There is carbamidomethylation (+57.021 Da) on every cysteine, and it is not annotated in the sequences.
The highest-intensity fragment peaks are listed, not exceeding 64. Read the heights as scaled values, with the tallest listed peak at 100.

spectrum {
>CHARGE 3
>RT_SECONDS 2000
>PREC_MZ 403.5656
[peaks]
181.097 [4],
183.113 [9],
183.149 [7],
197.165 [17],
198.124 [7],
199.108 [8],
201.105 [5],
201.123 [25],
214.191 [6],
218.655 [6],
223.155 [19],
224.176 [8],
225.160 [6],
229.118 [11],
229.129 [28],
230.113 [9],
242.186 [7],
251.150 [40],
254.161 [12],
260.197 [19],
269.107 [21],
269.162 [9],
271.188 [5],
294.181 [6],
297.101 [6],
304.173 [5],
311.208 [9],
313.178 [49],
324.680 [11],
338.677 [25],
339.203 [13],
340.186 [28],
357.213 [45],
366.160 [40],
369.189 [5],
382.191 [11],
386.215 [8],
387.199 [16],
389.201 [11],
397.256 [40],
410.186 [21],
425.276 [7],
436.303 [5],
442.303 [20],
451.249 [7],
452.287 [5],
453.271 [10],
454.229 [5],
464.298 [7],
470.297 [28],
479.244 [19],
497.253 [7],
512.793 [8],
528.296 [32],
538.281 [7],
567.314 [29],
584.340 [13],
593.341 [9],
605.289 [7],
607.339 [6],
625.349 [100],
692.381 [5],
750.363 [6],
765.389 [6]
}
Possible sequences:
1) KLDLNPMHLK	99%
PTMs: none
Calculated monoisotopic mass: 1207.6747 Da
Precursor error: +0.2 ppm
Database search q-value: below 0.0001
From protein: Serine/threonine-protein kinase TOR (CTHT_0046380, G0S9M0)
Position in protein: 1123-1132
Organism: Chaetomium thermophilum
Observed mass: 1207.675 Da
Residues the ladder does not order: K1-L2, L9-K10
Ion assignments: 260.197: y(2) +LK, 397.256: y(3) +H, 528.296: y(4) +M, 625.349: y(5) +P, 313.178: y(5)^2, 242.186: b(2) +KL, 357.213: b(3) +D, 470.297: b(4) +L, 584.340: b(5) +N, 224.176: b(2)-H2O, 225.160: b(2)-NH3, 339.203: b(3)-H2O, 340.186: b(3)-NH3, 452.287: b(4)-H2O, 453.271: b(4)-NH3, 567.314: b(5)-NH3, 214.191: a(2), 442.303: a(4), 201.123: internal LD-CO, 223.155: internal HL-CO, 229.118: internal LD, 251.150: internal HL, 269.107: internal MH, 366.160: internal PMH, 382.191: internal MHL, 479.244: internal PMHL

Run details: organism=Thermochaetoides thermophila. The sample: material: purified mitochondrial complex I. The enzyme used for digestion was trypsin. MS2 spectra: HCD, acquired on Orbitrap Fusion Lumos.